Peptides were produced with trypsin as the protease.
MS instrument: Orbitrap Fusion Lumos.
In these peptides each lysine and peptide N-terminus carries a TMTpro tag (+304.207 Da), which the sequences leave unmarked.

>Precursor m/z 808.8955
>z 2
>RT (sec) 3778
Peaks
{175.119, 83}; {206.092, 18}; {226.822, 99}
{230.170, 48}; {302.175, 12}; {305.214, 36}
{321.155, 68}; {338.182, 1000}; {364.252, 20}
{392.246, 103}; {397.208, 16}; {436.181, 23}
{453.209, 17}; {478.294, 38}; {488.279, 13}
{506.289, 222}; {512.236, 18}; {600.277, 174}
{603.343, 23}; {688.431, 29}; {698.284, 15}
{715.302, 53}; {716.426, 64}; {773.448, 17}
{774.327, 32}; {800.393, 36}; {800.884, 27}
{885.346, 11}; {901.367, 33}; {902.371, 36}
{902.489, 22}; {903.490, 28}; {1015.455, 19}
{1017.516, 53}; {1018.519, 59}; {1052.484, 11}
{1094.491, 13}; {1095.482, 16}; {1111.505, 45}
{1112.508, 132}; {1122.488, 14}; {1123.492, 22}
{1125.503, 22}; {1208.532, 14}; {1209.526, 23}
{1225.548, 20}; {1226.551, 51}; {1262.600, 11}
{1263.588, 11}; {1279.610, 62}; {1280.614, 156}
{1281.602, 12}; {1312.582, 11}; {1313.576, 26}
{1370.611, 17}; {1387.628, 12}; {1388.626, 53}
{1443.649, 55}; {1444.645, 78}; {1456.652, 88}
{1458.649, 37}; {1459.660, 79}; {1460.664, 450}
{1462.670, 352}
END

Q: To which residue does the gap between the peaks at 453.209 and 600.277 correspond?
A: Difference 147.068, in line with phenylalanine (F) (residue mass 147.068).

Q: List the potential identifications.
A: SNPLGEDFDYR
Estimated probability: 99%

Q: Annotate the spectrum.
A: 175.119 y1 | 338.182 y2 | 453.209 y3 | 600.277 y4 | 715.302 y5 | 901.367 y7 | 1111.505 y9 | 1225.548 y10 | 392.246 b1 | 506.289 b2 | 603.343 b3 | 716.426 b4 | 773.448 b5 | 902.489 b6 | 1017.516 b7 | 1279.610 b9 | 321.155 y2-NH3 | 436.181 y3-NH3 | 698.284 y5-NH3 | 488.279 b2-H2O | 364.252 a1 | 478.294 a2 | 688.431 a4 | 397.208 internal PLGE | 512.236 internal PLGED | 305.214 cleaved tag | 902.371 y7 isotope | 1018.519 b7 isotope